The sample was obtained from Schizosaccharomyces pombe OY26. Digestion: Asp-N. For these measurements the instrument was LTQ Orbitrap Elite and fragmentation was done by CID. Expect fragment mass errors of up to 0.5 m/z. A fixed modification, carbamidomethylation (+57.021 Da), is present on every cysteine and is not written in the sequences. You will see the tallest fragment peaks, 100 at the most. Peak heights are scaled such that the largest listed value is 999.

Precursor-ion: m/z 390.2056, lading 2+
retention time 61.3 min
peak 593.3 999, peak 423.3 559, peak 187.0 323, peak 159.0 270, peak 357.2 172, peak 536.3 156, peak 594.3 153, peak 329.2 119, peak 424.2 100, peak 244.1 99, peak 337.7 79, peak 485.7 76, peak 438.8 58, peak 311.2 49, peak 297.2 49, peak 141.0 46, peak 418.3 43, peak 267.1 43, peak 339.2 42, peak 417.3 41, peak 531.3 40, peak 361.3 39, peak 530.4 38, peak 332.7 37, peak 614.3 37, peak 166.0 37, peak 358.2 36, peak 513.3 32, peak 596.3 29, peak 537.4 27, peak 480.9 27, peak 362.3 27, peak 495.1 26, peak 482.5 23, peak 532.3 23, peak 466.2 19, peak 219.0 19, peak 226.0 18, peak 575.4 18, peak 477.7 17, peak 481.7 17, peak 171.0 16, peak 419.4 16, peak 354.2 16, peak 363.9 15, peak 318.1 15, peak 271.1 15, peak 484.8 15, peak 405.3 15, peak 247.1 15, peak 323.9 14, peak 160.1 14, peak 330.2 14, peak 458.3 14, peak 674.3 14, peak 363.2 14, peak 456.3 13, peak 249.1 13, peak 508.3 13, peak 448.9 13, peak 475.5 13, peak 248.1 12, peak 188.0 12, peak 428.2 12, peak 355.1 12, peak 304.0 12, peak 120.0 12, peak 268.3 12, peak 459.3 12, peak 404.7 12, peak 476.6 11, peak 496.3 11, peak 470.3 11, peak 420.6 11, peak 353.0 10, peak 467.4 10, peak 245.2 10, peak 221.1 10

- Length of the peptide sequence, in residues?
  The peptide is 7 residues long.

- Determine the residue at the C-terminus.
  Phenylalanine (F)

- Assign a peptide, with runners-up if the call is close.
  DAGIRTF [99%]

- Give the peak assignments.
  593.3 = y5+, 423.3 = y3+, 187.0 = b2+, 159.0 = a2+, 357.2 = b4+, 536.3 = y4+, 594.3 = y5+ 13C, 329.2 = a4+, 424.2 = y3+ 13C, 244.1 = b3+, 297.2 = y5++, 267.1 = y2+, 339.2 = b4-H2O+, 332.7 = y6++, 614.3 = b6+, 166.0 = y1+, 358.2 = b4+ 13C, 513.3 = b5+, 596.3 = b6-H2O+, 537.4 = y4+ 13C

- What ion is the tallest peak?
  m/z: 593.3 | Ion: y5+ | Description: the last 5 residues (GIRTF), charge 1+

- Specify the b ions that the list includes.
  b2, b3, b4, b5 and b6.

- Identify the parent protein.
  Putative aryl-alcohol dehydrogenase C977.14c (SPAC977.14c, Q9P7U2), residues 55 to 61 (other genes whose proteins hold it: 1).